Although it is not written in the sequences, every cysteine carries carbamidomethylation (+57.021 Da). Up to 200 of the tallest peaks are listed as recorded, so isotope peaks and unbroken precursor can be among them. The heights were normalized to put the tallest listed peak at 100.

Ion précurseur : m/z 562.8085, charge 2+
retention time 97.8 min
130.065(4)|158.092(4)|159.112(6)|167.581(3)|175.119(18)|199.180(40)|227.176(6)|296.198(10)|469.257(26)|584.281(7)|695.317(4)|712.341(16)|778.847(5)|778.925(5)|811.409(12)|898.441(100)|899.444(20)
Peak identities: 175.12 [y(1) +R] | 469.26 [y(3) +FF] | 584.28 [y(4) +D] | 712.34 [y(5) +Q] | 811.41 [y(6) +V] | 898.44 [y(7) +S] | 227.18 [b(2) +LI] | 158.09 [y(1)-NH3] | 695.32 [y(5)-NH3] | 296.20 [b(3)-H2O] | 199.18 [a(2)] | 899.44 [y(7) M+1]
Peptide call: LISVQDFFR (confidence 99%)
Theoretical neutral mass: 1123.6026 Da; Mass error: -0.1 ppm; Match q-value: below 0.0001; Observed mass: 1123.602 Da; Order not shown by the fragments: none

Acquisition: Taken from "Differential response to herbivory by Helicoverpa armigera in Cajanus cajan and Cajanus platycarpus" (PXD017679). The biological source of the sample is Cajanus cajan. The sample: material: leaf. Proteolysis: trypsin. For these measurements the instrument was Q Exactive HF.